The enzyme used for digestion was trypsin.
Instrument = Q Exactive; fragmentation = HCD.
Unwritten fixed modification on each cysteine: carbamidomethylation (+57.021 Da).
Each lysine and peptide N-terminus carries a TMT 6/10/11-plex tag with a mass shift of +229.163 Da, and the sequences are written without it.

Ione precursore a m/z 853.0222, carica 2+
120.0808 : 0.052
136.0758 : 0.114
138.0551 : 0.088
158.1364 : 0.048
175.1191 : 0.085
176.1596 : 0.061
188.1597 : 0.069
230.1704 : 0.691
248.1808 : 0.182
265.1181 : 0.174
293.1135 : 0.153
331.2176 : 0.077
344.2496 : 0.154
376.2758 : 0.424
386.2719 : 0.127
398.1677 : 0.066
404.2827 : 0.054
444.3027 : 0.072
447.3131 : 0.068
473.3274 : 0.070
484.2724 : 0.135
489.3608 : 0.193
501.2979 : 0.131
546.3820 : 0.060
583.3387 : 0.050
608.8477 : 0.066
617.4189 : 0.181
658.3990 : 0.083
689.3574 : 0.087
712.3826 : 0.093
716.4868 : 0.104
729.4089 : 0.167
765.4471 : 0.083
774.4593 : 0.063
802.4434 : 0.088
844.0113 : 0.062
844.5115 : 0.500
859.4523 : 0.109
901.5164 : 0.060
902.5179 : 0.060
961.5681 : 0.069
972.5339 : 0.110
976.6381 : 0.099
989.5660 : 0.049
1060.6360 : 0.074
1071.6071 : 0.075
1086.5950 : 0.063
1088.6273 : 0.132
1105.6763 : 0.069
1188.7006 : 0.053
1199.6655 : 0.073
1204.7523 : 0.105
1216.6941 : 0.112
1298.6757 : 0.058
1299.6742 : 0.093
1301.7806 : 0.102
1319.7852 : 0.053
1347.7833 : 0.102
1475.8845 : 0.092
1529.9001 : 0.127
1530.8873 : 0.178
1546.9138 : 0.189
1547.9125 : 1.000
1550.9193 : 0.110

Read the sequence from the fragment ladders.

At charge 2+, a precursor m/z of 853.0222 gives a neutral mass of 1704.030 Da.

y ions, from the C-terminus, starting at water plus a proton (19.018):
y1 376.2758: +357.2580 = K(+229.16)
y2 489.3608: +113.0850 = L/I
y3 617.4189: +128.0581 = Q
y4 716.4868: +99.0679 = V
y6 976.6381: +260.1513 = perhaps F + L/I (order unknown)
y7 1105.6763: +129.0382 = E
y8 1204.7523: +99.0760 = V
y9 1319.7852: +115.0329 = D
From the final y ion to the whole peptide (MH+): 385.25 = R with the terminal +229.16

b series (read from the N-terminus; start 1.007, a proton):
b1 386.2719: +385.2646 = R with the terminal +229.16
b2 501.2979: +115.0260 = D
b4 729.4089: +228.1110 = perhaps D + L/I, or E + V, or M + P (order unknown)
b6 989.5660: +260.1571 = perhaps F + L/I (order unknown)
b7 1088.6273: +99.0613 = V
b8 1216.6941: +128.0668 = Q
Taking water and the last b ion from MH+ leaves 470.33 = perhaps K(+229.16) + L/I (order unknown)

Together the steps give RDVE[gap 260.1571]VQLK, with each open stretch written as its mass. L = Leu or Ile.

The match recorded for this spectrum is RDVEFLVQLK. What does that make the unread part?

- FL: calculated 260.152, observed 260.1571
Total: 1704.034 Da calculated, 1704.030 Da from the precursor.

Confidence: firm, 99%
Fragment matches: 120.0808: immonium F, 230.1704: intact tag, 376.2758: y1, 386.2719: b1, 484.2724: b2-NH3, 489.3608: y2, 501.2979: b2, 583.3387: b3-NH3, 608.8477: b8++, 617.4189: y3, 712.3826: b4-NH3, 716.4868: y4, 729.4089: b4, 844.0113: parent-H2O++, 844.5115: parent-NH3++, 859.4523: b5-NH3, 961.5681: a6, 972.5339: b6-NH3, 976.6381: y6, 989.5660: b6, 1060.6360: a7, 1071.6071: b7-NH3, 1088.6273: b7, 1105.6763: y7, 1188.7006: a8, 1199.6655: b8-NH3, 1204.7523: y8, 1216.6941: b8, 1319.7852: y9